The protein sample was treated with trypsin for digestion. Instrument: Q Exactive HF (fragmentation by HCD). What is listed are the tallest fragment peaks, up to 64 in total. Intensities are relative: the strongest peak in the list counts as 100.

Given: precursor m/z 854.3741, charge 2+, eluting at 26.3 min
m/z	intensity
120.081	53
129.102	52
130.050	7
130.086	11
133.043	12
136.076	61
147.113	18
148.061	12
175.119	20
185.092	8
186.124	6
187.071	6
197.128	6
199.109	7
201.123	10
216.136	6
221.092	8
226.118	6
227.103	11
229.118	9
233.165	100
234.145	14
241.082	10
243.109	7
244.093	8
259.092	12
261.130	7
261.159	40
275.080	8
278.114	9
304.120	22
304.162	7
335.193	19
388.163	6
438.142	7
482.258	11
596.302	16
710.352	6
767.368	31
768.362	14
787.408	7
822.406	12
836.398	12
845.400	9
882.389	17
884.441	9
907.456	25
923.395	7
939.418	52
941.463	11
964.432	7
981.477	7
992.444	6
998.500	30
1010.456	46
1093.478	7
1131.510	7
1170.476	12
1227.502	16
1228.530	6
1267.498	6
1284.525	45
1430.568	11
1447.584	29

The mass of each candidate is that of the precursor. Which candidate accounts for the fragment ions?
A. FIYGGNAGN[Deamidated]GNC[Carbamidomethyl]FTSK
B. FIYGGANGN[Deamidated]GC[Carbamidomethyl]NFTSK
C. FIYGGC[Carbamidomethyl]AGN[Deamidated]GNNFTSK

Candidate C.

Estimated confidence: 95%
Fragment assignments: 120.081 -> F immonium, 129.102 -> y1-H2O+, 130.086 -> y1-NH3+, 133.043 -> C(cam) immonium, 136.076 -> Y immonium, 147.113 -> y1+, 216.136 -> y2-H2O+, 221.092 -> internal YG, 233.165 -> a2+, 234.145 -> y2+, 244.093 -> internal AGN[Deamidated], 261.159 -> b2+, 275.080 -> internal GGC[Carbamidomethyl], 278.114 -> internal YGG, 335.193 -> y3+, 438.142 -> internal YGGC[Carbamidomethyl], 482.258 -> y4+, 596.302 -> y5+, 710.352 -> y6+, 767.368 -> y7+, 882.389 -> y8+, 939.418 -> y9+, 992.444 -> y10-H2O+, 1010.456 -> y10+, 1170.476 -> y11+, 1227.502 -> y12+, 1267.498 -> y13-NH3+, 1284.525 -> y13+, 1430.568 -> y14-NH3+, 1447.584 -> y14+